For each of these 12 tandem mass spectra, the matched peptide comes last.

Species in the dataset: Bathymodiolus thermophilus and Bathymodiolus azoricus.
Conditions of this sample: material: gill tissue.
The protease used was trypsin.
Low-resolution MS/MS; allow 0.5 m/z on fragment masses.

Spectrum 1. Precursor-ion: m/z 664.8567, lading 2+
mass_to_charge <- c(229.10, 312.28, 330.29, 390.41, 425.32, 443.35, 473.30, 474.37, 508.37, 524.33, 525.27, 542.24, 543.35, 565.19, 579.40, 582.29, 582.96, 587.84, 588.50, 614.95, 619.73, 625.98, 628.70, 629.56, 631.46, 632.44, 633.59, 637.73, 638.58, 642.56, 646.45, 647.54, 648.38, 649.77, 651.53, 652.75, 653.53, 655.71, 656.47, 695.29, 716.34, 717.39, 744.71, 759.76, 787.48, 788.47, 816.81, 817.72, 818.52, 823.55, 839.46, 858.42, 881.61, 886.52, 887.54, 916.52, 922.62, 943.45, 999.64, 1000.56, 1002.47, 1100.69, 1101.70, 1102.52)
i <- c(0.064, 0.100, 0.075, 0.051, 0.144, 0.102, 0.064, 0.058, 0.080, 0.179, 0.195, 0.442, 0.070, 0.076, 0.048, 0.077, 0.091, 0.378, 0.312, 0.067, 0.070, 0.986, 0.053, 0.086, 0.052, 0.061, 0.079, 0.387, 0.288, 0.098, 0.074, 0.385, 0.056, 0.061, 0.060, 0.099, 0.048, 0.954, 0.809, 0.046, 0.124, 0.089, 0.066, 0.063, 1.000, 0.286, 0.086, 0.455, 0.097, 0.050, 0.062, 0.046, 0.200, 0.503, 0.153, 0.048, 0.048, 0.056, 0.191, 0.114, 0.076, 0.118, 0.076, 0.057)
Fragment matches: 229.10 b2 | 312.28 b3-H2O | 330.29 b3 | 425.32 b4-H2O | 443.35 b4 | 524.33 b5-H2O | 525.27 b5-NH3 | 542.24 b5 | 543.35 b5 iso1 | 655.71 p-H2O²⁺ | 787.48 y7 | 788.47 y7 iso1 | 886.52 y8 | 887.54 y8 iso1 | 999.64 y9 | 1000.56 y9 iso1 | 1100.69 y10 | 1101.70 y10 iso1
Proposed sequence: NNTLVPVEIDSK
ID confidence: 0.90
Not ruled out: nothing close
Order taken from the database: P6-K12

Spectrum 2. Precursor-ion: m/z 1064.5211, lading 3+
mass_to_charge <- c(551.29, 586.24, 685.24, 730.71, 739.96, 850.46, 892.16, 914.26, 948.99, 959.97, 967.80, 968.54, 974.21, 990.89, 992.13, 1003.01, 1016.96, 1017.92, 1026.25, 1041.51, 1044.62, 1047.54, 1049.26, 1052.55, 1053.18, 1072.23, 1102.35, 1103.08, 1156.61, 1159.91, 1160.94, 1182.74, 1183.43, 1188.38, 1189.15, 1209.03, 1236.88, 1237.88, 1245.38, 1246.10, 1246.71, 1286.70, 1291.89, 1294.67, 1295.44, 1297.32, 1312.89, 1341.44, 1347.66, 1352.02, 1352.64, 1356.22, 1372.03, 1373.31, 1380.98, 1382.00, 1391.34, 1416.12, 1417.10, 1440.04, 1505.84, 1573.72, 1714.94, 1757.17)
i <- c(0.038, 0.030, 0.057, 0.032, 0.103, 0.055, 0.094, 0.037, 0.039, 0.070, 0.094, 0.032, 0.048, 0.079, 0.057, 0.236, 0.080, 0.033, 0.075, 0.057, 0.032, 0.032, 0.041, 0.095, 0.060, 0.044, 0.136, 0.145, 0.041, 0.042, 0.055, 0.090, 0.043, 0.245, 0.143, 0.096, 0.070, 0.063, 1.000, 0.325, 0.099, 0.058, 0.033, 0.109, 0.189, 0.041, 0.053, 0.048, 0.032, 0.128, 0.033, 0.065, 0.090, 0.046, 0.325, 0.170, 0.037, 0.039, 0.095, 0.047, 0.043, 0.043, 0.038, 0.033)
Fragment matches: 586.24 b7-H2O | 685.24 b8-H2O | 1016.96 y20²⁺ | 1041.51 y11-NH3 | 1102.35 y22²⁺ | 1103.08 b23²⁺ | 1188.38 y24²⁺ | 1245.38 y25²⁺ | 1294.67 y26²⁺ | 1352.02 y27²⁺ | 1372.03 y28-H2O²⁺ or y28-NH3²⁺ | 1373.31 b28²⁺ | 1380.98 y28²⁺ | 1416.12 y29²⁺ | 1714.94 b18
Proposed sequence: SVSSAGDVNGDGLDDLIVGAYQANLANKGDAGK
ID confidence: 0.90
Not ruled out: nothing close
Order taken from the database: S1-S4, G10-D11, G12-L13, D14-V18, G19-A23, N24-K28, G29-K33

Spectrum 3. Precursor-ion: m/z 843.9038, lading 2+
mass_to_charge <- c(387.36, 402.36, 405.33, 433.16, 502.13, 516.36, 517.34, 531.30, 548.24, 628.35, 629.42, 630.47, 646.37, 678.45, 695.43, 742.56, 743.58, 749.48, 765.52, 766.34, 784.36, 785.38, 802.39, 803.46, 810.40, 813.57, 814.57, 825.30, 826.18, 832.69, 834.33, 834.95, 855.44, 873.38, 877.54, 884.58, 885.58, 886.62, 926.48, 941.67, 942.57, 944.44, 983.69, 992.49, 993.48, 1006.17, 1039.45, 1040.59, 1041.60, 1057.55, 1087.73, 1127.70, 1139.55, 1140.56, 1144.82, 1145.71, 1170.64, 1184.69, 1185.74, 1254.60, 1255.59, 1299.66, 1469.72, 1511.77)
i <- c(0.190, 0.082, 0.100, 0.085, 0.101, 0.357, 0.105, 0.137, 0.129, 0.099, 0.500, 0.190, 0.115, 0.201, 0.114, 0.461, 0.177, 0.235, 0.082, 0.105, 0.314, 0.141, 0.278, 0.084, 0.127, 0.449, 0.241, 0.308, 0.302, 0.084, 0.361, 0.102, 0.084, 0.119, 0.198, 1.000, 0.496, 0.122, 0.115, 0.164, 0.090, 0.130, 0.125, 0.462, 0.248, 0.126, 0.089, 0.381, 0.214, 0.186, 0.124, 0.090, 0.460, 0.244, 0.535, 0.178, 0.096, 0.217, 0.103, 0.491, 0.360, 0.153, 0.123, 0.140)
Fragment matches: 402.36 y4 | 405.33 a4 | 433.16 b4 | 531.30 y5 | 548.24 b5 | 678.45 y6 | 695.43 b6 | 749.48 y7 | 810.40 b7 | 834.95 p-H2O²⁺ | 877.54 y8 | 992.49 y9 | 993.48 y9 iso1 | 1139.55 y10 | 1140.56 y10 iso1 | 1254.60 y11 | 1255.59 y11 iso1 | 1469.72 b13
Proposed sequence: FDGLDFDQAFEAIAK
ID confidence: 0.99
Not ruled out: nothing close
Order taken from the database: F1-L4, A12-I13, A14-K15

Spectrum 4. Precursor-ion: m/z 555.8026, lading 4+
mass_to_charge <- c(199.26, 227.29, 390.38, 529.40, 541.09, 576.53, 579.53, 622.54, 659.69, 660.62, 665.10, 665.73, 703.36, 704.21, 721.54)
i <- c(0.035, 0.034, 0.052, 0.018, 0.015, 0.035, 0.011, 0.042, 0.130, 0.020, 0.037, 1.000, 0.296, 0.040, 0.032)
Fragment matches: 199.26 a2 | 227.29 b2 | 390.38 y6²⁺ | 529.40 y4 | 576.53 y10²⁺ | 622.54 y16³⁺ | 659.69 y17-H2O³⁺ or y17-NH3³⁺ | 665.73 y17³⁺ | 703.36 y18³⁺ | 721.54 b13²⁺
Proposed sequence: ILEEDLEKVGAEDIHQLLR
ID confidence: 0.90
Not ruled out: nothing close
Order taken from the database: E4-V9, G10-D13, I14-H15, Q16-R19

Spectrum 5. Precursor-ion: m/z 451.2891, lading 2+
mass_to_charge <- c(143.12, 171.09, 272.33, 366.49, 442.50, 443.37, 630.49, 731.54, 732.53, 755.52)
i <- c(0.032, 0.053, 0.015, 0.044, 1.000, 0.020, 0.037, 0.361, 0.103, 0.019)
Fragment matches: 143.12 a2 | 171.09 b2 | 272.33 b3 | 366.49 y7²⁺ | 442.50 p-H2O²⁺ | 630.49 y6 | 731.54 y7 | 732.53 y7 iso1 | 755.52 b8
Proposed sequence: AVTGSILIK
ID confidence: 0.90
Not ruled out: nothing close
Order taken from the database: A1-V2, G4-I8

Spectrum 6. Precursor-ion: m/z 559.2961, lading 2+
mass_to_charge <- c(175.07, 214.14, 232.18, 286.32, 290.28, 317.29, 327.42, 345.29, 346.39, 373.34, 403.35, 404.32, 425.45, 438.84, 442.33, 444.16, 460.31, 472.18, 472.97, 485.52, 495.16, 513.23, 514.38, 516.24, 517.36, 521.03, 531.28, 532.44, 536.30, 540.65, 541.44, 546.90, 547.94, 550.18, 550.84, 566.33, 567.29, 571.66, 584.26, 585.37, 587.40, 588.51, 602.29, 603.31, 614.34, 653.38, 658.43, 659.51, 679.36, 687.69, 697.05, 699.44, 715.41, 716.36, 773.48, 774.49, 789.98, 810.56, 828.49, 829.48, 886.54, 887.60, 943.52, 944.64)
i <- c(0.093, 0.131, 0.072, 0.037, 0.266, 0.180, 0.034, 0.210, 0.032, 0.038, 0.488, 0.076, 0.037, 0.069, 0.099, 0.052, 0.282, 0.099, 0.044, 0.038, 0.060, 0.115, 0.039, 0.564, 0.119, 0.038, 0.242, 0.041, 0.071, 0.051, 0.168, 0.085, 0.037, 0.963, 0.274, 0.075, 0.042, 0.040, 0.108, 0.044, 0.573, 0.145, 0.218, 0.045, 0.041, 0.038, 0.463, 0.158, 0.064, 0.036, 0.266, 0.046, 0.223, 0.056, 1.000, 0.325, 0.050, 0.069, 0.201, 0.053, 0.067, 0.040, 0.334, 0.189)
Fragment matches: 175.07 b2 or y1 | 214.14 b3-H2O | 232.18 b3 | 290.28 y2 | 317.29 a4 | 345.29 b4 | 403.35 y3 | 404.32 y3 iso1 | 442.33 b5-H2O | 460.31 b5 | 513.23 b6-H2O | 514.38 b6-H2O iso1 | 516.24 y4 | 517.36 y4 iso1 | 531.28 b6 | 532.44 b6 iso1 | 550.18 p-H2O²⁺ | 584.26 b7-H2O | 585.37 b7-H2O iso1 | 587.40 y5 | 588.51 y5 iso1 | 602.29 b7 | 603.31 b7 iso1 | 658.43 y6 | 659.51 y6 iso1 | 715.41 b8 | 716.36 b8 iso1 | 773.48 y7 | 774.49 y7 iso1 | 810.56 b9-H2O | 828.49 b9 | 829.48 b9 iso1 | 886.54 y8 | 887.60 y8 iso1 | 943.52 y9 | 944.64 y9 iso1
Proposed sequence: SSGLDAALLDR
ID confidence: 0.99
Not ruled out: nothing close
Order taken from the database: D10-R11

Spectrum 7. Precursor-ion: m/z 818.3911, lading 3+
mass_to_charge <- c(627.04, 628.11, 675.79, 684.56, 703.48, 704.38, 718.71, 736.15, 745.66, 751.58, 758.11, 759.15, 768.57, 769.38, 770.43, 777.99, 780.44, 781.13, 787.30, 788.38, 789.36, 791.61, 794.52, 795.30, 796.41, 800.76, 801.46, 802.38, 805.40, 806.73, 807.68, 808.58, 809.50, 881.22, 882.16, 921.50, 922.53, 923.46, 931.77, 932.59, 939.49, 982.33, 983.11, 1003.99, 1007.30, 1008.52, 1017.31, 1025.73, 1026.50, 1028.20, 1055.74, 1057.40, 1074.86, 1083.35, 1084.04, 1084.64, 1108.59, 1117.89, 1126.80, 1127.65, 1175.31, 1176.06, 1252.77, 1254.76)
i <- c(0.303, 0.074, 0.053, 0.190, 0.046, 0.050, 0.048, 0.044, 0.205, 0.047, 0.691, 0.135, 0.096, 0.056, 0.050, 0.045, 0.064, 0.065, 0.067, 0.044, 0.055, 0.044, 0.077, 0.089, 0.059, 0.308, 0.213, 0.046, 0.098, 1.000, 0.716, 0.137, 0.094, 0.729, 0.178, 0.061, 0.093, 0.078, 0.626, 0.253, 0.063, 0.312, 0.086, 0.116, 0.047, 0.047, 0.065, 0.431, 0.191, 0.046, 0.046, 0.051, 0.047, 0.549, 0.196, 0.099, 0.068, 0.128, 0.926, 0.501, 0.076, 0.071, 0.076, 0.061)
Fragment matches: 627.04 y12²⁺ | 684.56 y13²⁺ | 758.11 y14²⁺ | 881.22 y16²⁺ | 922.53 y9-H2O or y17-H2O²⁺ | 931.77 y17²⁺ | 939.49 b9 | 982.33 y18²⁺ | 1025.73 y19²⁺ | 1083.35 y20²⁺ | 1126.80 y21²⁺ | 1252.77 y12
Proposed sequence: NSSDSTTFVFDPTNINSGTHAIK
ID confidence: 0.90
Not ruled out: nothing close
Order taken from the database: N1-S2, F8-V9, P12-K23

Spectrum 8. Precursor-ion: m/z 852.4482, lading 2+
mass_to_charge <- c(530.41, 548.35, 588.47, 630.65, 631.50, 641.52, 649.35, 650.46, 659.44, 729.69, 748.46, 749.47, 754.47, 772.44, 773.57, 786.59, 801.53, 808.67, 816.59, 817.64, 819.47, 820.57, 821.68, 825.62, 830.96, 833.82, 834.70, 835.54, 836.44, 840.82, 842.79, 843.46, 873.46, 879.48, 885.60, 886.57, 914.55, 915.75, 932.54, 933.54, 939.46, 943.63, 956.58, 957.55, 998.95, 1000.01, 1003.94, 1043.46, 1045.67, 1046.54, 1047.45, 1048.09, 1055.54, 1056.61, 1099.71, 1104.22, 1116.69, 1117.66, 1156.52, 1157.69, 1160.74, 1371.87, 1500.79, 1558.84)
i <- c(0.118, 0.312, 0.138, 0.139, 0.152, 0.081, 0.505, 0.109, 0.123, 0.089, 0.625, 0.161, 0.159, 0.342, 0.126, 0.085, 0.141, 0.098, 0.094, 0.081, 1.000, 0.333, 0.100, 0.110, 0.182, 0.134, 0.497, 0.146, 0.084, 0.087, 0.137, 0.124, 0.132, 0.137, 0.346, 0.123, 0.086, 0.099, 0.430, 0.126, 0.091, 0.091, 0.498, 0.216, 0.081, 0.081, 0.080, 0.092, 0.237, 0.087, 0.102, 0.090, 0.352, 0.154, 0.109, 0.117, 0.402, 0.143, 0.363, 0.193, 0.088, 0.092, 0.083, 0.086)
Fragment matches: 548.35 y5 | 588.47 b5 | 649.35 y6 | 650.46 y6 iso1 | 659.44 b6 | 729.69 y14²⁺ | 748.46 y7 | 749.47 y7 iso1 | 754.47 b7-H2O | 772.44 b7 | 773.57 b7 iso1 | 819.47 y8 | 820.57 y8 iso1 | 843.46 p-H2O²⁺ | 885.60 b8 | 886.57 b8 iso1 | 914.55 y9-H2O | 932.54 y9 | 933.54 y9 iso1 | 956.58 b9 | 957.55 b9 iso1 | 1045.67 y10 | 1046.54 y10 iso1 | 1055.54 b10 | 1056.61 b10 iso1 | 1116.69 y11 | 1117.66 y11 iso1 | 1371.87 b13 | 1500.79 b14
Proposed sequence: MDLDIALLAVTNTEGK
ID confidence: 0.99
Not ruled out: nothing close
Order taken from the database: M1-D2, L3-I5, N12-T13, G15-K16

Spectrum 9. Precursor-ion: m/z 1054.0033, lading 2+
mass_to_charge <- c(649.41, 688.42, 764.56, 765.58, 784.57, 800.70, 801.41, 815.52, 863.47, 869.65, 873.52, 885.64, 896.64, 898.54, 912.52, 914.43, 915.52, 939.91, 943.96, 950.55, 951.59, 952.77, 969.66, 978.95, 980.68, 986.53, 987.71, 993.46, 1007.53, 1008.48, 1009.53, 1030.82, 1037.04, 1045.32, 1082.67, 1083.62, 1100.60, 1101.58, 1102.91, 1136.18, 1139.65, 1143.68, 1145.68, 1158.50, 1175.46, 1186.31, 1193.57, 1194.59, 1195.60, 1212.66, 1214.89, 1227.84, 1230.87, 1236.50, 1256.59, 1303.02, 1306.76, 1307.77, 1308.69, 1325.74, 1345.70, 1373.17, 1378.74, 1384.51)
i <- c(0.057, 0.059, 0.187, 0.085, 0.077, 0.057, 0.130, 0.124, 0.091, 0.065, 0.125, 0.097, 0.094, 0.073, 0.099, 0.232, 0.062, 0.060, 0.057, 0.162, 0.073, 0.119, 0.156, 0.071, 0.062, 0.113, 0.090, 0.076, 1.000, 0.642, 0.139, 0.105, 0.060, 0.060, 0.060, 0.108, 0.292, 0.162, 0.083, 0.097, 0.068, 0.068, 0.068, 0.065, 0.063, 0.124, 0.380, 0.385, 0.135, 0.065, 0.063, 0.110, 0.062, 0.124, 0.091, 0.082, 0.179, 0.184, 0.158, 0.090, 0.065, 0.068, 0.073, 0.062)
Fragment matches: 649.41 y6 | 764.56 y7 | 765.58 y7 iso1 | 801.41 b8 | 863.47 y8 | 912.52 y17²⁺ | 914.43 b9 | 915.52 b9 iso1 | 950.55 y9 | 951.59 y9 iso1 | 1007.53 y10 | 1008.48 y10 iso1 | 1082.67 b10-H2O | 1100.60 b10 | 1101.58 b10 iso1 | 1139.65 b11-H2O | 1193.57 y11 | 1306.76 y12 | 1307.77 y12 iso1 | 1325.74 b13-H2O
Proposed sequence: VALSGDEELWGSVDSGATWK
ID confidence: 0.90
Not ruled out: nothing close
Order taken from the database: V1-L3, S4-E8, S15-K20

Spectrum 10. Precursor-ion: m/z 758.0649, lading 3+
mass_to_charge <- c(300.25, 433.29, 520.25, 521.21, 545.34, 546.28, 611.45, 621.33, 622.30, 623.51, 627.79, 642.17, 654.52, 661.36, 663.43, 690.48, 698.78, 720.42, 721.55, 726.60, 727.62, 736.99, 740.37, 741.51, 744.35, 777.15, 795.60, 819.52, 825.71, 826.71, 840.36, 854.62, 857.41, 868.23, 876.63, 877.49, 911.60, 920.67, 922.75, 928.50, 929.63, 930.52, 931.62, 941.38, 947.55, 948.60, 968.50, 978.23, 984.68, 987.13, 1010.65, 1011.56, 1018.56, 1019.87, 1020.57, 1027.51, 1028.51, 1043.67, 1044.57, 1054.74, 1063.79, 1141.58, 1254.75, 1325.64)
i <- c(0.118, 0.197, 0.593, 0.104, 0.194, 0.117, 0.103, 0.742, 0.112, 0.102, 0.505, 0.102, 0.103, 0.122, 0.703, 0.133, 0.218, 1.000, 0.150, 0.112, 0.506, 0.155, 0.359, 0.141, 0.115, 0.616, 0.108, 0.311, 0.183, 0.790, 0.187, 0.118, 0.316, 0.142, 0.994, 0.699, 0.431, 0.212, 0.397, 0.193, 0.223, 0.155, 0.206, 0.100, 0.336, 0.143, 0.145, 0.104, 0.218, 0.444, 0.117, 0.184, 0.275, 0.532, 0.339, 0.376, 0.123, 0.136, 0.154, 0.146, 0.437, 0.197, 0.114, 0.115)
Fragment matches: 300.25 b3 | 433.29 y4 | 520.25 y5 | 521.21 y5 iso1 | 621.33 y6 | 622.30 y6 iso1 | 627.79 b12²⁺ | 654.52 b13-H2O²⁺ | 663.43 b13²⁺ | 698.78 b14²⁺ | 720.42 y7 | 721.55 y7 iso1 | 727.62 b15²⁺ | 744.35 b7 | 777.15 b16²⁺ | 819.52 y8 | 826.71 b17²⁺ | 840.36 b8-NH3 | 857.41 b8 | 876.63 y9 | 877.49 y9 iso1 | 911.60 b19-H2O²⁺ | 920.67 b19²⁺ | 922.75 y19²⁺ | 928.50 b9 | 947.55 y10 | 948.60 y10 iso1 | 984.68 b20²⁺ | 987.13 y20²⁺ | 1018.56 y11 | 1019.87 b21²⁺ | 1027.51 b10 | 1028.51 b10 iso1 | 1043.67 y21²⁺ | 1054.74 b22-H2O²⁺ | 1063.79 b22²⁺ | 1141.58 b11 | 1254.75 b12 | 1325.64 b13
Proposed sequence: DALENSNIAVNIAAGVVTSQASK
ID confidence: 0.99
Not ruled out: nothing close
Order taken from the database: D1-A2, N5-N7

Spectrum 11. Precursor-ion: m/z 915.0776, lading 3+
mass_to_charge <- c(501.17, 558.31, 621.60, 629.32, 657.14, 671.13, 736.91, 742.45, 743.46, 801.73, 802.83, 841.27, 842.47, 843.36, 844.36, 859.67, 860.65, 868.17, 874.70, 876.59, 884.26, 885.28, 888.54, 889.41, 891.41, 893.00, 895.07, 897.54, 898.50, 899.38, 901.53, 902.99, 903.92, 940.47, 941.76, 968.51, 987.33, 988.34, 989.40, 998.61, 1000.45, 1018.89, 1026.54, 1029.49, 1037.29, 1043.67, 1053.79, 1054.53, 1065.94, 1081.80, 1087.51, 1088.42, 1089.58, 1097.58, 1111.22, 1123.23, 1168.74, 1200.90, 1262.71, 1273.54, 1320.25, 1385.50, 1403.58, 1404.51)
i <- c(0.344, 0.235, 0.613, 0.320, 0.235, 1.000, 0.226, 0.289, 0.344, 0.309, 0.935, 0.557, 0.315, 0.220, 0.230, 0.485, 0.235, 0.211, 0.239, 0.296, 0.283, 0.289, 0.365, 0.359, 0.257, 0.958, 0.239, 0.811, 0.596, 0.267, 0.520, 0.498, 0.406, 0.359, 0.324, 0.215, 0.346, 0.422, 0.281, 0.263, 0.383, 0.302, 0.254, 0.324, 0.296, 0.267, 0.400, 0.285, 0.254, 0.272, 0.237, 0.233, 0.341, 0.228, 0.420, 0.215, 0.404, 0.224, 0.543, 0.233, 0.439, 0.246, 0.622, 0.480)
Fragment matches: 621.60 b12²⁺ | 671.13 b13²⁺ | 859.67 b16²⁺ | 901.53 b9 | 902.99 b17²⁺ | 1000.45 b10 | 1026.54 y10 | 1053.79 b20²⁺ | 1403.58 y13 | 1404.51 y13 iso1
Proposed sequence: TGDKAPM(+15.99)AIVQLVDFDSTEANDSTDS
ID confidence: 0.90
Not ruled out: nothing close
Order taken from the database: T1-I9, Q11-L12, D14-D16, T18-A20, N21-S26

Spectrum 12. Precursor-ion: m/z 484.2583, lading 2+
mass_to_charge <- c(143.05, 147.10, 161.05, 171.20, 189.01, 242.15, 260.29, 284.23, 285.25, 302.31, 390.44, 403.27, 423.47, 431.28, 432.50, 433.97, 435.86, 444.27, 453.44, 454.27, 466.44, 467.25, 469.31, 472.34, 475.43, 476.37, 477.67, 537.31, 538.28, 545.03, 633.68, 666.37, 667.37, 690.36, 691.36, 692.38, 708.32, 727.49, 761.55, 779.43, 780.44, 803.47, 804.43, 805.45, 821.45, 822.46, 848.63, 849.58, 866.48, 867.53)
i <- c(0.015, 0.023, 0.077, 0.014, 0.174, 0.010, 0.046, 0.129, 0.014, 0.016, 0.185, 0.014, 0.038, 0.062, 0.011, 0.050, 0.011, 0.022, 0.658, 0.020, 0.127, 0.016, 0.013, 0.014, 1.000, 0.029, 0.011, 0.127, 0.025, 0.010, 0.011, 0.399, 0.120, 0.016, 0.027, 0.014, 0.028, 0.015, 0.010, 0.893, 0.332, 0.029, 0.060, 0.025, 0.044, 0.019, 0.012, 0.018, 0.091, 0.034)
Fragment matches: 147.10 y1 | 161.05 a2 | 189.01 b2 | 260.29 y2 | 284.23 b3-H2O | 390.44 y6²⁺ | 423.47 y3 | 431.28 b4 | 433.97 y7²⁺ | 475.43 p-H2O²⁺ | 537.31 y4 | 538.28 y4 iso1 | 666.37 y5 | 667.37 y5 iso1 | 691.36 b6-NH3 | 692.38 b6-NH3 iso1 | 708.32 b6 | 779.43 y6 | 780.44 y6 iso1 | 803.47 b7-H2O | 804.43 b7-NH3 | 805.45 b7-NH3 iso1 | 821.45 b7 | 822.46 b7 iso1 | 866.48 y7 | 867.53 y7 iso1
Proposed sequence: TSLENYLK
ID confidence: 0.99
Not ruled out: nothing close
Order taken from the database: none